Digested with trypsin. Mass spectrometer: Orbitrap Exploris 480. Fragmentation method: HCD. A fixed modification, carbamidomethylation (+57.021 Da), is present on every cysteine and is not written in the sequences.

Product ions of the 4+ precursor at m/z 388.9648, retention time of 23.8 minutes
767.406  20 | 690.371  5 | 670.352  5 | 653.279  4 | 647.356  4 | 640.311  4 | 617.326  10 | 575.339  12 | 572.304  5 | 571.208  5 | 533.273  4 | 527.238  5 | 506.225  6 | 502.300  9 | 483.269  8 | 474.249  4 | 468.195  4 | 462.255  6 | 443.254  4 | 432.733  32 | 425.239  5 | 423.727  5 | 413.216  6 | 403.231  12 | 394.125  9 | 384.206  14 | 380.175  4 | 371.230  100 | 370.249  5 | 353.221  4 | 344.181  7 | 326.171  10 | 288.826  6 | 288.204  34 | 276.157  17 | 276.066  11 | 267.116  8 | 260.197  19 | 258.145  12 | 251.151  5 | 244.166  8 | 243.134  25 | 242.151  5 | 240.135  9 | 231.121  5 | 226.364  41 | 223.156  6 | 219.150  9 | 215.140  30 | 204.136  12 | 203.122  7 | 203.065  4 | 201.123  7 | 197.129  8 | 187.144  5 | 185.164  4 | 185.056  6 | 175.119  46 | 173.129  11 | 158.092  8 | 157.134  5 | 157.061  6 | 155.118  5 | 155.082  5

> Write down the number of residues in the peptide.
Residues: 13.

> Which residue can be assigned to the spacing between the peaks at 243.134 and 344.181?
The residue mass of threonine (T) is 101.048, which matches the gap of 101.047.

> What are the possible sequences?
LETVFVPPEKHEK [99%]

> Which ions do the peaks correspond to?
y2 276.157
y3 413.216
y5 670.352
y6 767.406
y6++ 384.206
y7++ 432.733
y7+++ 288.826
b2 243.134
b3 344.181
b4 443.254
y2-H2O 258.145
y7-H2O++ 423.727
y11-NH3++ 647.356
b3-H2O 326.171
b4-H2O 425.239
b5-H2O 572.304
a2 215.140

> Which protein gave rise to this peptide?
Uveal autoantigen with coiled-coil domains and ankyrin repeats (UACA, Q9BZF9), residues 799 to 811.

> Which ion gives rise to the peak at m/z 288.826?
Ion y7+++ is the peak at m/z 288.826: the last 7 residues (PPEKHEK), charge 3+.

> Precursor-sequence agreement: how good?
Since the calculated m/z is 388.9647, the error works out to +0.3 ppm.

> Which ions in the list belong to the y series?
y2, y3, y5, y6 and y7.